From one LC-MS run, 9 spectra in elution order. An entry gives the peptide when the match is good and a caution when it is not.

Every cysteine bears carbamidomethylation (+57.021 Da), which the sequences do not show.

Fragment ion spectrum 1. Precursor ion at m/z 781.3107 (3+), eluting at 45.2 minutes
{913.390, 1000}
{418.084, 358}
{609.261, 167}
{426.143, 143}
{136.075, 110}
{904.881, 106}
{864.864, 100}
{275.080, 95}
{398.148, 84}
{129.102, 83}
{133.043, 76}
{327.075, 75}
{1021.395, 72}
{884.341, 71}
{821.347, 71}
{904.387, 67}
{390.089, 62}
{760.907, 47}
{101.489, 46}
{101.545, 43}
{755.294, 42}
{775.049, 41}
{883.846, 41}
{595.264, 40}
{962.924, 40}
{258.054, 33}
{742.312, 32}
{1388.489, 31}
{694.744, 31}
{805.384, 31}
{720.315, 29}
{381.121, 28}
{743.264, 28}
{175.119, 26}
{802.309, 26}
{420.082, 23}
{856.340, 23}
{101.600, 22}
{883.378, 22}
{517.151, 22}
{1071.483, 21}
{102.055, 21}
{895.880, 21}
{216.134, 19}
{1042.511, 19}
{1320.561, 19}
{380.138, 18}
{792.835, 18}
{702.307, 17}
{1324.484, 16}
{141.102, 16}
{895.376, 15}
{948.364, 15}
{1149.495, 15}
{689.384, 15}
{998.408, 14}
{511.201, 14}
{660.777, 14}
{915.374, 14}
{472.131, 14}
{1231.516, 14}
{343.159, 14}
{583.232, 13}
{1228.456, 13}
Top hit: CN(-17.03)CVPSGTYGNKHECPCYR (fair, 75%)
Identified fragments: 913.390 -> y15^2, 418.084 -> b3, 136.075 -> immonium Y, 904.881 -> y15-17^2, 864.864 -> y14^2, 133.043 -> a1, 1021.395 -> y7, 884.341 -> y6, 821.347 -> y13^2, 904.387 -> y15-18^2, 390.089 -> a3, 755.294 -> y5, 595.264 -> y4, 962.924 -> y16^2, 258.054 -> b2, 742.312 -> y11^2, 175.119 -> y1, 517.151 -> b4, 102.055 -> immonium E, 1320.561 -> y10, 792.835 -> y12^2, 1149.495 -> y8, 511.201 -> y7^2, 660.777 -> y10^2, 343.159 -> internal PSGT

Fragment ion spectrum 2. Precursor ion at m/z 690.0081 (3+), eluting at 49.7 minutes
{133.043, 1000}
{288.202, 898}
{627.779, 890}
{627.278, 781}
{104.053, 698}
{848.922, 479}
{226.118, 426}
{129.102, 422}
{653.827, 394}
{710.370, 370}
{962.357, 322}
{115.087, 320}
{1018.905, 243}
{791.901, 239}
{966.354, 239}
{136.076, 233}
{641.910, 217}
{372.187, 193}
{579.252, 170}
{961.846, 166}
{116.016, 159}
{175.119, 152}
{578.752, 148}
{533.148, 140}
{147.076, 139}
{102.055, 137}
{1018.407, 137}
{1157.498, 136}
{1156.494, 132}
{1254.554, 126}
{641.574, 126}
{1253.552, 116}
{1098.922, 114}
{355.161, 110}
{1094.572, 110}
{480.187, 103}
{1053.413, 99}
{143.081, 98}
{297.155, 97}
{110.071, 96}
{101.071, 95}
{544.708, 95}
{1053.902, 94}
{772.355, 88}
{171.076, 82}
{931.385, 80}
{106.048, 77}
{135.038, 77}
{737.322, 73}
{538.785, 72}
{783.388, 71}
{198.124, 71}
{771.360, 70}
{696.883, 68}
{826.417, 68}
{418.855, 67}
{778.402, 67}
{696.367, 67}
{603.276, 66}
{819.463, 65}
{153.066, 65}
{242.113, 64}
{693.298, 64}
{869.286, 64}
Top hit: LRHNIGQTSSPDIYNPQAG (good, 90%)
Identified fragments: 848.922 -> b15^2, 653.827 -> b12^2, 710.370 -> b13^2, 791.901 -> b14^2, 136.076 -> immonium Y, 372.187 -> y4, 147.076 -> y2, 355.161 -> y4-17, 1094.572 -> b10, 110.071 -> immonium H, 101.071 -> immonium Q, 538.785 -> b10-18^2, 783.388 -> b14-17^2, 819.463 -> b7

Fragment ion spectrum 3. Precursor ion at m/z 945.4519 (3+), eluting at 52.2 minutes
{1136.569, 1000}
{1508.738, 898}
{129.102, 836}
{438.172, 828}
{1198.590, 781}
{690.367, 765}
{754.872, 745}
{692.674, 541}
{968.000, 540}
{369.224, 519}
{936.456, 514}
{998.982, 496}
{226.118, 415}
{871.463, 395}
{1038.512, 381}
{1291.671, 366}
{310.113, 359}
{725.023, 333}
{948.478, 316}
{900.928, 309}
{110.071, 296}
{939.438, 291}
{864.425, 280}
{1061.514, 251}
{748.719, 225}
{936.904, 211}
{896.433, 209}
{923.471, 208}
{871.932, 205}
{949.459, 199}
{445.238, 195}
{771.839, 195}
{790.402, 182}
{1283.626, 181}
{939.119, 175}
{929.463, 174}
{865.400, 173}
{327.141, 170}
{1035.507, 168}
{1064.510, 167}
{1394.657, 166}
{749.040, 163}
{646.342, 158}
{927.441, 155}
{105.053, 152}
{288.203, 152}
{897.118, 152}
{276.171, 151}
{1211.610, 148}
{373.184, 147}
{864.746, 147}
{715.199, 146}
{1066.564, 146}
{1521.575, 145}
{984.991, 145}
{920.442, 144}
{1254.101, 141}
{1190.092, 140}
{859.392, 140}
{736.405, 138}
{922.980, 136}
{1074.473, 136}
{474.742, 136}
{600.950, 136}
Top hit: DGHQPGWQSVPTHDPQVQDAANHAIK picked at isotope +1 (tentative, 60%)
Identified fragments: 129.102 -> y1-18, 438.172 -> b4, 1198.590 -> y22^2, 1291.671 -> y12, 310.113 -> b3, 110.071 -> immonium H, 939.438 -> p-17^3, 771.839 -> b14^2, 939.119 -> p-18^3, 646.342 -> y12^2, 1066.564 -> y10, 1254.101 -> y23-17^2, 1074.473 -> b10-18

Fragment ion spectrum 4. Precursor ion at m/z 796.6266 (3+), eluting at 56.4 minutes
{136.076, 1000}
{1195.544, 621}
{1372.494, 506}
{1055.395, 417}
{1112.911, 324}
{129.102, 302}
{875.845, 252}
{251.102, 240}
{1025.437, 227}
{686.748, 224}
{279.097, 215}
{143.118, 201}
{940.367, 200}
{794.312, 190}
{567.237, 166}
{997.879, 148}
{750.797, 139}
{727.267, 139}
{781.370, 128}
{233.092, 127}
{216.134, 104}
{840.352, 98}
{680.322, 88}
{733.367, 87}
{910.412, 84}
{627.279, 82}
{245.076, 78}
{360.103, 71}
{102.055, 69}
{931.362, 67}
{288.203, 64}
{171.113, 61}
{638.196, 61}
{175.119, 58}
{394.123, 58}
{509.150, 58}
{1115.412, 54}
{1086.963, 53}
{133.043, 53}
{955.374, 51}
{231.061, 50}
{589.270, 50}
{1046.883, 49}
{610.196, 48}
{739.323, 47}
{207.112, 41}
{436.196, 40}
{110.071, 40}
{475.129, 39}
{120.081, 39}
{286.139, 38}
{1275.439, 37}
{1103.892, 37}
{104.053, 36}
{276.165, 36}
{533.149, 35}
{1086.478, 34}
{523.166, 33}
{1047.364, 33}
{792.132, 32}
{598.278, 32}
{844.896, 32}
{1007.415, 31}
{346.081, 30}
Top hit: YDDDEYSKPCCDLCMCTR (firm, 99%)
Identified fragments: 136.076 -> immonium Y, 1372.494 -> y10, 1055.395 -> y16^2, 1112.911 -> y17^2, 875.845 -> y13^2, 251.102 -> a2, 686.748 -> y10^2, 279.097 -> b2, 940.367 -> y14^2, 794.312 -> y12^2, 567.237 -> y4, 997.879 -> y15^2, 750.797 -> y11^2, 727.267 -> y5, 216.134 -> internal SK, 840.352 -> y6, 245.076 -> internal DE, 360.103 -> internal DDE, 102.055 -> immonium E, 931.362 -> y14-18^2, 638.196 -> b5, 175.119 -> y1, 394.123 -> b3, 509.150 -> b4, 1115.412 -> y8, 133.043 -> immonium C(cam), 955.374 -> y7, 231.061 -> internal DD, 1046.883 -> y16-17^2, 610.196 -> a5, 436.196 -> y3, 475.129 -> internal DDDE, 1275.439 -> y9, 1103.892 -> y17-18^2, 104.053 -> immonium M, 276.165 -> y2, 533.149 -> internal PCCD, 523.166 -> internal DDEY

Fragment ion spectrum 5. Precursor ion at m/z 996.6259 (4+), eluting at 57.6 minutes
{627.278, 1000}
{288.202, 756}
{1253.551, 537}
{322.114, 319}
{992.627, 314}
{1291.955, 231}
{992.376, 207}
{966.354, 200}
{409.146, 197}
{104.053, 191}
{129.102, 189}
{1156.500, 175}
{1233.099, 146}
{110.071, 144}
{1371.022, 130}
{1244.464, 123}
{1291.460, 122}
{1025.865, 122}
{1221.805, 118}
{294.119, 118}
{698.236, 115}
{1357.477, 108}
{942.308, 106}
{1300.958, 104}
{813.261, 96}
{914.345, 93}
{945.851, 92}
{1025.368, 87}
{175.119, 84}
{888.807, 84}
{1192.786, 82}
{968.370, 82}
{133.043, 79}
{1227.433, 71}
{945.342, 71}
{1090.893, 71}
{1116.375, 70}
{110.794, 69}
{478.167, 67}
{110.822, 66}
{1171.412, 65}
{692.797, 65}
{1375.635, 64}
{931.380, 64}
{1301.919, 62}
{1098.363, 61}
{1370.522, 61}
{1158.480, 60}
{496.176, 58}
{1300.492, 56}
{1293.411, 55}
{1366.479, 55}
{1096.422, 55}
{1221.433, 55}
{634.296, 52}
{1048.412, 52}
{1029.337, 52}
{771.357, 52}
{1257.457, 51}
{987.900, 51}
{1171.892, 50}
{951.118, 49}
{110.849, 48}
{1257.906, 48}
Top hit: S(-18.01)DHSSSDDESSKPCCDLCMCTASMPPQCHCADIR (tentative, 50%); alternatively SD(-18.01)HSSSDDESSKPCCDLCMCTASMPPQCHCADIR (speculative, 20%); alternatively SDHS(-18.01)SSDDESSKPCCDLCMCTASMPPQCHCADIR (speculative, 10%)
These differ only in where the modification sits.
Identified fragments (top candidate): 627.278 -> y10^2, 288.202 -> y2, 1253.551 -> y10, 322.114 -> b3, 992.627 -> p-17^4+i, 1291.955 -> b23-17^2, 992.376 -> p-17^4, 409.146 -> b4, 104.053 -> immonium M, 1156.500 -> y9, 110.071 -> immonium H, 1371.022 -> y22^2+i, 1244.464 -> b12, 1291.460 -> b23-18^2, 1025.865 -> b18^2+i, 294.119 -> a3, 698.236 -> b7, 1357.477 -> b24-17^2, 942.308 -> b9, 813.261 -> b8, 945.851 -> b17^2+i, 1025.368 -> b18^2, 175.119 -> y1, 888.807 -> b16^2, 133.043 -> immonium C(cam), 1227.433 -> b12-17, 945.342 -> b17^2, 1090.893 -> b19^2, 1116.375 -> b11, 478.167 -> b5-18, 692.797 -> y11^2, 931.380 -> y7, 1098.363 -> b11-18, 1370.522 -> y22^2, 496.176 -> b5, 1221.433 -> b21^2, 634.296 -> y5, 1029.337 -> b10, 771.357 -> y6

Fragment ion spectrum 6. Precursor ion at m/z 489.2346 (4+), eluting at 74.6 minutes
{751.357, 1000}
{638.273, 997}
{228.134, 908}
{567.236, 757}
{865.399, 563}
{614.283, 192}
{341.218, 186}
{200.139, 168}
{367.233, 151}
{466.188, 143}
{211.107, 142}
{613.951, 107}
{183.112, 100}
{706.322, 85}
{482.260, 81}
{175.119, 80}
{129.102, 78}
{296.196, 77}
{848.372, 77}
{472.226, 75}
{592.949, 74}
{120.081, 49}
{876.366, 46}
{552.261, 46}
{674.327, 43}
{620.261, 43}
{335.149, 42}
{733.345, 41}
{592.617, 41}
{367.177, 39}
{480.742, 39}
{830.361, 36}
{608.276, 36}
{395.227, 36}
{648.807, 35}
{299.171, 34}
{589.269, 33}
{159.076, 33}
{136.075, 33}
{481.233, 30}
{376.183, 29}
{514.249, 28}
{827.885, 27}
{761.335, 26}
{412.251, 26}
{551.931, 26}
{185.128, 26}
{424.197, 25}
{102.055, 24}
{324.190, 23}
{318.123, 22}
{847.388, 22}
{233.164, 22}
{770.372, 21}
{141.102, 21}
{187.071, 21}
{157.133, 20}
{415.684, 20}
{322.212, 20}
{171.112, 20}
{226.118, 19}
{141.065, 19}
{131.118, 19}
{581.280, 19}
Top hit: IGEN(+0.98)KDAM(+15.99)DGWFRLER (good, 85%)
Identified fragments: 614.283 -> y15^3, 706.322 -> y11^2, 482.260 -> y7^2, 175.119 -> y1, 120.081 -> immonium F, 876.366 -> b8, 552.261 -> y13^3, 674.327 -> y11-64^2, 648.807 -> y10^2, 827.885 -> y13^2, 102.055 -> immonium E, 770.372 -> y12^2, 171.112 -> b2

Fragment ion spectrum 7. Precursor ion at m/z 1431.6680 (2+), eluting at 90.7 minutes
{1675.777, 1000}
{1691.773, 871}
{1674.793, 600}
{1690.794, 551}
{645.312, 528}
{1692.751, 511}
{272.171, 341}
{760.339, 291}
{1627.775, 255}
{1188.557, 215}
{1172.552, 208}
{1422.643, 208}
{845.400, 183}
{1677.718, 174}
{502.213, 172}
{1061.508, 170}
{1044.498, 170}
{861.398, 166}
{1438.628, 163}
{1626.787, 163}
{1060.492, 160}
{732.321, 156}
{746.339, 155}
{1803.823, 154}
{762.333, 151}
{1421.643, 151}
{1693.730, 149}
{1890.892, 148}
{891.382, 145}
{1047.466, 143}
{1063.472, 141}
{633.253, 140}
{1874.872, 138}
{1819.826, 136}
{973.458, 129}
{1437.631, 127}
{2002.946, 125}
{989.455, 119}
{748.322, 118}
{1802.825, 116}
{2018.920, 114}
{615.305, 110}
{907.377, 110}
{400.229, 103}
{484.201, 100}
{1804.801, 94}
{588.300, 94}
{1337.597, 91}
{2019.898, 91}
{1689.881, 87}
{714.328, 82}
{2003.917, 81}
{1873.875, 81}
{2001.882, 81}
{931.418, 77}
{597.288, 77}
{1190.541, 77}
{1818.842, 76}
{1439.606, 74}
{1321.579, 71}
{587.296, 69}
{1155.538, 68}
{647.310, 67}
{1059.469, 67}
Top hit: ISGEDLM(+15.99)VQAQPGVTCLGVMN(+0.98)GGMQPR (good, 95%)
Identified fragments: 1674.793 -> y16, 645.312 -> y6, 272.171 -> y2, 760.339 -> y7, 1188.557 -> b11, 1172.552 -> y22-17^2, 1422.643 -> p-18^2, 502.213 -> b5, 861.398 -> b8, 1060.492 -> b10, 1803.823 -> y17+i, 762.333 -> b7, 1421.643 -> y13, 891.382 -> y8, 1047.466 -> y10, 1874.872 -> y18+i, 989.455 -> b9, 1802.825 -> y17, 615.305 -> b6, 400.229 -> y3, 484.201 -> b5-18, 588.300 -> y5, 1873.875 -> y18, 597.288 -> b6-18

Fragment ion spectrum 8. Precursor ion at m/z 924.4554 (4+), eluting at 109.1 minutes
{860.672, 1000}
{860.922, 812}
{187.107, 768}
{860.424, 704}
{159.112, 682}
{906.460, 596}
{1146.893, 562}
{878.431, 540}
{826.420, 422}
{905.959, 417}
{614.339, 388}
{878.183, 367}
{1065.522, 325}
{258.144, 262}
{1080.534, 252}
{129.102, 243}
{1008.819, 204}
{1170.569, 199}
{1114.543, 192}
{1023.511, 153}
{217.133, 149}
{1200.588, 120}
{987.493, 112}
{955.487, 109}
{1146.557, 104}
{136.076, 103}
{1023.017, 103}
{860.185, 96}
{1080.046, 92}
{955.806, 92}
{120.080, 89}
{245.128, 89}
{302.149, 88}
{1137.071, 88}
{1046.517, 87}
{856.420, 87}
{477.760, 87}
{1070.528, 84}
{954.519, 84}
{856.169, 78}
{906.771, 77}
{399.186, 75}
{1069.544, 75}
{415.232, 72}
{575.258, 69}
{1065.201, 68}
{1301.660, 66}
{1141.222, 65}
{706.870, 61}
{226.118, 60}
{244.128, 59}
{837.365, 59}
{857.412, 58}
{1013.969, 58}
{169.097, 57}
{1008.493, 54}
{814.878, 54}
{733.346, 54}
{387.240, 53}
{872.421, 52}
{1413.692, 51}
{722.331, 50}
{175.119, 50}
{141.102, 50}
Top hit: SVAPFGLCFNSNKIN(+0.98)AYPSVDLVMDKPN(+0.98)GPVWR (fair, 70%)
Identified fragments: 187.107 -> b2, 159.112 -> a2, 906.460 -> y16^2+i, 826.420 -> y7, 905.959 -> y16^2, 614.339 -> y5, 258.144 -> b3, 1080.534 -> y19^2, 1023.511 -> y18^2+i, 1200.588 -> y10, 987.493 -> y17^2, 1146.557 -> y30^3, 136.076 -> immonium Y, 1023.017 -> y18^2, 120.080 -> immonium F, 302.149 -> internal PFG, 1137.071 -> y20^2, 477.760 -> y8^2, 954.519 -> y8, 399.186 -> internal PSVD, 1069.544 -> y9, 415.232 -> internal VAPF, 1065.201 -> y28^3, 1301.660 -> y23^2, 706.870 -> y12^2, 169.097 -> b2-18, 1008.493 -> y26^3, 722.331 -> internal PFGLCF, 175.119 -> y1

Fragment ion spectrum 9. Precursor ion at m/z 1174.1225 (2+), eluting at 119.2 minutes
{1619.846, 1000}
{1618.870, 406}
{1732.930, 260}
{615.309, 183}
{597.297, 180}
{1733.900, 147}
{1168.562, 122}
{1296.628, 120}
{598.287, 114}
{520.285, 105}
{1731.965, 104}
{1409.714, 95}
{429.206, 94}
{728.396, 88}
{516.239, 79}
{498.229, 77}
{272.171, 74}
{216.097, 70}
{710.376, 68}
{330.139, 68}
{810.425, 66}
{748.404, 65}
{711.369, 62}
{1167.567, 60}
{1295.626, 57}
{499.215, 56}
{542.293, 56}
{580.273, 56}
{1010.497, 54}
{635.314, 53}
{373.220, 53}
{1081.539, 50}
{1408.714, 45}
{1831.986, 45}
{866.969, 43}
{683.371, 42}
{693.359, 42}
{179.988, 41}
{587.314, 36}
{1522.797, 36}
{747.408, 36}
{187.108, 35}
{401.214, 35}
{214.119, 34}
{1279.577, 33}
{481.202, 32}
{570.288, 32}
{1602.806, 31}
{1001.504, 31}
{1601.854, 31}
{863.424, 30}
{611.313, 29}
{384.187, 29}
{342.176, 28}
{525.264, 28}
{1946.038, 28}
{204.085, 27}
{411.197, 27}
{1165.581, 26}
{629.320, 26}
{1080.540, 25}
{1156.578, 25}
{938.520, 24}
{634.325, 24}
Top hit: SVSQNVLPLLQSAFDLN(+0.98)FTPR (firm, 98%)
Identified fragments: 1619.846 -> y14, 1732.930 -> y15, 615.309 -> b6, 597.297 -> b6-18, 1168.562 -> y10, 1296.628 -> y11, 598.287 -> b6-17, 520.285 -> y4, 1409.714 -> y12, 429.206 -> internal VSQN, 728.396 -> b7, 516.239 -> b5, 498.229 -> b5-18, 272.171 -> y2, 216.097 -> internal SQ, 710.376 -> b7-18, 330.139 -> internal SQN, 810.425 -> y14^2, 748.404 -> y6, 711.369 -> b7-17, 499.215 -> b5-17, 1010.497 -> y8, 635.314 -> y5, 373.220 -> y3, 1081.539 -> y9, 1831.986 -> y16, 866.969 -> y15^2, 587.314 -> a6, 1522.797 -> y13, 187.108 -> b2, 214.119 -> internal NV, 1279.577 -> y11-17, 1602.806 -> y14-17, 1601.854 -> y14-18, 863.424 -> y7, 384.187 -> b4-18, 342.176 -> internal QNV, 1946.038 -> y17, 938.520 -> b9

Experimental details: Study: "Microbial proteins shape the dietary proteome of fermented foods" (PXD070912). Conditions of this sample: material: tempeh; extract: SDS lysate, S-Trap tryptic peptides. Proteolysis was carried out with trypsin. Recorded with HCD fragmentation (instrument: Orbitrap Exploris 480).